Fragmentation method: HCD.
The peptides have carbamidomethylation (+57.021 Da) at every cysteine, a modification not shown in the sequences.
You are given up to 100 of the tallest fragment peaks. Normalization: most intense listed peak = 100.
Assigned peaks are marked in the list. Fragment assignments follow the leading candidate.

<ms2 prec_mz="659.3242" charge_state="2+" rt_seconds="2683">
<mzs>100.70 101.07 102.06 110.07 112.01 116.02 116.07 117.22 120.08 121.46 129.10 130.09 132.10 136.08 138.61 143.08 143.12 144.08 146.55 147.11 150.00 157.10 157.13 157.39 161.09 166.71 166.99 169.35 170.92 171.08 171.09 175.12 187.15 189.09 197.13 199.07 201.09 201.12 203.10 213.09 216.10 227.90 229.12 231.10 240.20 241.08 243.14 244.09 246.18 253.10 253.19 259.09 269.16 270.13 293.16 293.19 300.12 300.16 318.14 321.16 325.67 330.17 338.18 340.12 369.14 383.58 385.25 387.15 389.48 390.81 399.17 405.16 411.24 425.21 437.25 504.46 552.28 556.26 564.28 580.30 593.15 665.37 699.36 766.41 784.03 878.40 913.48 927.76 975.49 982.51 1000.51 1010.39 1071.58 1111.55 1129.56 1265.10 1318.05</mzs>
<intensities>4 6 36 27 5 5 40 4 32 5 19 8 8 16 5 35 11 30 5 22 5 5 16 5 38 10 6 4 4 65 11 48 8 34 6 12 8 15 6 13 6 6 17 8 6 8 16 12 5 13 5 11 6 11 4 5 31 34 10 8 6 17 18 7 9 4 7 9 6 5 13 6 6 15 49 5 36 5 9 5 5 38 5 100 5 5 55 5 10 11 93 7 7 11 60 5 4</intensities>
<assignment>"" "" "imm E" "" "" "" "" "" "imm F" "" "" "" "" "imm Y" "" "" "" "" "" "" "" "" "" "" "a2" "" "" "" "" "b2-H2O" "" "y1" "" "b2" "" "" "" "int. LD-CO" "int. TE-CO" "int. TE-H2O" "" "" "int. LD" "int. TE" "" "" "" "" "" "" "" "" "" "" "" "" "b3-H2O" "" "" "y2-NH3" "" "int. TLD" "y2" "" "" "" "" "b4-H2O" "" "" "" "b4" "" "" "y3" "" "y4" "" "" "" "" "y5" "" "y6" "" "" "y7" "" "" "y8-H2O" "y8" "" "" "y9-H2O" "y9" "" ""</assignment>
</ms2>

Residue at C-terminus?
Arginine, symbol R.

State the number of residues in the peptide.
The peptide has 11 residues.

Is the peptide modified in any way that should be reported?
No, nothing to report.

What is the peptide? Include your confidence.
* STESFTLDVYR, 99%